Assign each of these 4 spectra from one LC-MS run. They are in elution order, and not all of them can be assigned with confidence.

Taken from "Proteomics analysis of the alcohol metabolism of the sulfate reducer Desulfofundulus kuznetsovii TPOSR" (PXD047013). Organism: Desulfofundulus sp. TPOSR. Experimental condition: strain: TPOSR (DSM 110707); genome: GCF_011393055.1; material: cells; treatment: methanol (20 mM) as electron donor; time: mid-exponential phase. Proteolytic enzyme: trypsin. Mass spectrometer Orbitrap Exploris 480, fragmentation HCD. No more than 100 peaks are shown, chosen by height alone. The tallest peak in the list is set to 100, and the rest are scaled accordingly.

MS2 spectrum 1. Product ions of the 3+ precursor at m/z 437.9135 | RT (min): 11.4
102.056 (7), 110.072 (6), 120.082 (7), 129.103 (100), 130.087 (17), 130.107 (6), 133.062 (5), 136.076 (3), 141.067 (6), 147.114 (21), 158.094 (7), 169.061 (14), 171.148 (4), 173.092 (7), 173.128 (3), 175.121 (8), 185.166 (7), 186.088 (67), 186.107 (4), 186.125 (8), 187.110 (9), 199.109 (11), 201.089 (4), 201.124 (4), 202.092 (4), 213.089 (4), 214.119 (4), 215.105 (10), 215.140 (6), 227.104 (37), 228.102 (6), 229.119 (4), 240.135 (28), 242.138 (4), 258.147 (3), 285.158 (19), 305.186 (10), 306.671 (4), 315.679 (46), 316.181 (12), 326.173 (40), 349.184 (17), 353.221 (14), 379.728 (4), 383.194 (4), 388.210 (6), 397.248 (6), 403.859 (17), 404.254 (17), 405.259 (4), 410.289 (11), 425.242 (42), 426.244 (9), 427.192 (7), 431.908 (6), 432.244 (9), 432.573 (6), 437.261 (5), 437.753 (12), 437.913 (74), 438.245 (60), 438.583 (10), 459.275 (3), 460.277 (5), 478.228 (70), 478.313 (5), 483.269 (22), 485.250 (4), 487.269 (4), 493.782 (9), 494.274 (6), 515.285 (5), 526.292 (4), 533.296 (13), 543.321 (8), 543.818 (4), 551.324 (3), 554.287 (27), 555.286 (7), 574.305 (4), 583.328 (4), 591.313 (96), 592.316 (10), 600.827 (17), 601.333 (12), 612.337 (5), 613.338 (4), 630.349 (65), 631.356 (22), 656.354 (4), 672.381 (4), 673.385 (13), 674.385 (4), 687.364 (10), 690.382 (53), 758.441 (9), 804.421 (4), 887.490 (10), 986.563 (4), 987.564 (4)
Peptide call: no reliable match
Observed mass: 1310.719 Da

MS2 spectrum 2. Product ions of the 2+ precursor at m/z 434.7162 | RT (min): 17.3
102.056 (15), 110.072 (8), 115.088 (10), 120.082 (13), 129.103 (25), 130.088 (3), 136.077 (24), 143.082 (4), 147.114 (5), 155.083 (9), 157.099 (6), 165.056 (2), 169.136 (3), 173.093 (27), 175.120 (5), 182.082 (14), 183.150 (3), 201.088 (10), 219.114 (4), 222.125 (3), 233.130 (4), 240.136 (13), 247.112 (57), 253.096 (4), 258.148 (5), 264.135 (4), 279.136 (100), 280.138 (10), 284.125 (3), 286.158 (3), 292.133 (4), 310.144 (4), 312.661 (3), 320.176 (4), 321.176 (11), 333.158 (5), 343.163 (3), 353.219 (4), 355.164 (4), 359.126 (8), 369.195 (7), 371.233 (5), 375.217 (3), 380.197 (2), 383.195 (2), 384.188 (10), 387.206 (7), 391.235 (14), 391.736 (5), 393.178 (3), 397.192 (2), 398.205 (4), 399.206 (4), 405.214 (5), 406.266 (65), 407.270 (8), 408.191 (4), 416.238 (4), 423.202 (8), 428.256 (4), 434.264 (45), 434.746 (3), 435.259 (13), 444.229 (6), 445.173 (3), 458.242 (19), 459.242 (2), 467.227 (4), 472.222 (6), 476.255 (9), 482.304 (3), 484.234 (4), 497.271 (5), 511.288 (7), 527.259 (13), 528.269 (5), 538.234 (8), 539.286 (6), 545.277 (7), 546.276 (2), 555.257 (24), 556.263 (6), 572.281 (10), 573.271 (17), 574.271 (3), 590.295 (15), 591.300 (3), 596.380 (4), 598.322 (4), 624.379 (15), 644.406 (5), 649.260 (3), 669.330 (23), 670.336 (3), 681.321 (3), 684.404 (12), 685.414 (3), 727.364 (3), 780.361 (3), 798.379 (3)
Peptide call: EKFANPY
Confidence in the match: high
PTMs: none
Error: +6.0 ppm
Explained intensity: 31%
Backbone bonds with an ion: 5 of 6
Observed mass: 867.418 Da
Fragment assignments:
* 102.056 = a1
* 120.082 = F immonium
* 136.077 = Y immonium
* 182.082 = y1
* 240.136 = b2-H2O
* 258.148 = b2
* 279.136 = y2
* 280.138 = y2 M+1
* 333.158 = FAN internal
* 387.206 = b3-H2O
* 393.178 = y3
* 405.214 = b3
* 458.242 = b4-H2O
* 459.242 = b4-H2O M+1
* 476.255 = b4
* 572.281 = b5-H2O
* 573.271 = b5-NH3
* 574.271 = b5-NH3 M+1
* 590.295 = b5
* 591.300 = b5 M+1

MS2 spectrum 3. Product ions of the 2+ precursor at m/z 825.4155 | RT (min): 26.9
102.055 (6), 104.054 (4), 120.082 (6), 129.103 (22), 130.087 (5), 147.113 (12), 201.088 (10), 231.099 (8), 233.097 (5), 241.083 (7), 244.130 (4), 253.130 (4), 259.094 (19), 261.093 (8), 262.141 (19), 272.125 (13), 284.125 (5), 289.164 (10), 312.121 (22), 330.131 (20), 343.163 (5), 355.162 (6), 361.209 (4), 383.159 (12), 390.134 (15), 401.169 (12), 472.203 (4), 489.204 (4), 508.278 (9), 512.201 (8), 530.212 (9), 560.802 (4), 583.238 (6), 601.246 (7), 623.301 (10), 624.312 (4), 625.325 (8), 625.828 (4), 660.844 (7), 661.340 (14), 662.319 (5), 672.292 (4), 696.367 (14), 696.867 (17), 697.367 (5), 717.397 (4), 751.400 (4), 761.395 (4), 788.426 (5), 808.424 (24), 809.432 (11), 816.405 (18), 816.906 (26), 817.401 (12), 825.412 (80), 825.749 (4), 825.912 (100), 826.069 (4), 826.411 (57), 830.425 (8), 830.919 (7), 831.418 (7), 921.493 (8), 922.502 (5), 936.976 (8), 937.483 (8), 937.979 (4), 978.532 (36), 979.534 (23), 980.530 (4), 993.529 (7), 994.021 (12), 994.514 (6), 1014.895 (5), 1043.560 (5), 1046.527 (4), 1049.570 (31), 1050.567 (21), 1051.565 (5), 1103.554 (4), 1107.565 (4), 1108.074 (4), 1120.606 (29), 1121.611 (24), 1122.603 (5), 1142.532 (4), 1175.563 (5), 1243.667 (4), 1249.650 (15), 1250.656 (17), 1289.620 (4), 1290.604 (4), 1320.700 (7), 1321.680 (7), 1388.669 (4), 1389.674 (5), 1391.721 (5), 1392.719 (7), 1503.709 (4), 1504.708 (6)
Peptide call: EEAAEAAGLGKDFVDK
Confidence in the match: high
PTMs: none
Error: +13.3 ppm
Explained intensity: 80%
Backbone bonds with an ion: 14 of 15
Observed mass: 1648.816 Da
Fragment assignments:
* 102.055 = a1
* 120.082 = F immonium
* 129.103 = y1-H2O
* 130.087 = y1-NH3
* 147.113 = y1
* 201.088 = EA internal
* 231.099 = a2
* 241.083 = b2-H2O
* 244.130 = y2-H2O
* 259.094 = b2
* 262.141 = y2
* 272.125 = EAA internal
* 312.121 = b3-H2O
* 330.131 = b3
* 343.163 = AAEA internal
* 361.209 = y3
* 383.159 = b4-H2O
* 401.169 = b4
* 508.278 = y4
* 512.201 = b5-H2O
* 530.212 = b5
* 560.802 = y11²⁺
* 583.238 = b6-H2O
* 601.246 = b6
* 623.301 = y5
* 625.325 = y12²⁺
* 625.828 = y12²⁺ M+1
* 660.844 = y13²⁺
* 672.292 = b7
* 696.367 = y14²⁺
* 696.867 = y14²⁺ M+1
* 697.367 = y14²⁺ M+2
* 751.400 = y6
* 808.424 = y7
* 809.432 = y7 M+1
* 816.405 = prec-H2O²⁺
* 816.906 = prec-NH3²⁺
* 817.401 = prec-NH3²⁺ M+1
* 825.412 = prec²⁺
* 825.912 = prec²⁺ M+1
* 826.411 = prec²⁺ M+2
* 921.493 = y8
* 922.502 = y8 M+1
* 978.532 = y9
* 979.534 = y9 M+1
* 980.530 = y9 M+2
* 1049.570 = y10
* 1050.567 = y10 M+1
* 1051.565 = y10 M+2
* 1120.606 = y11
* 1121.611 = y11 M+1
* 1142.532 = b12
* 1249.650 = y12
* 1250.656 = y12 M+1
* 1289.620 = b13
* 1320.700 = y13
* 1388.669 = b14
* 1389.674 = b14 M+1
* 1391.721 = y14
* 1392.719 = y14 M+1
* 1503.709 = b15
* 1504.708 = b15 M+1

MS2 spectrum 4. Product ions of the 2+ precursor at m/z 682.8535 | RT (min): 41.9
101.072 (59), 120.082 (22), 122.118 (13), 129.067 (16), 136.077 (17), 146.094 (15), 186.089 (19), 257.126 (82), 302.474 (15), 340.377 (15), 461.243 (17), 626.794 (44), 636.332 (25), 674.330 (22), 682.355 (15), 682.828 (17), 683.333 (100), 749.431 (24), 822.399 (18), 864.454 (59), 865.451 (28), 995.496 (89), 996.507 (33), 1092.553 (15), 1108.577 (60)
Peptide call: AGQLMDLNDLFK
Confidence in the match: very high
PTMs: none
Error: +8.7 ppm
Explained intensity: 64%
Backbone bonds with an ion: 6 of 11
Observed mass: 1363.692 Da
Fragment assignments:
* 101.072 = a2
* 120.082 = F immonium
* 129.067 = b2
* 186.089 = GQ internal
* 257.126 = b3
* 636.332 = y5
* 674.330 = prec-NH3²⁺
* 749.431 = y6
* 864.454 = y7
* 865.451 = y7 M+1
* 995.496 = y8
* 996.507 = y8 M+1
* 1108.577 = y9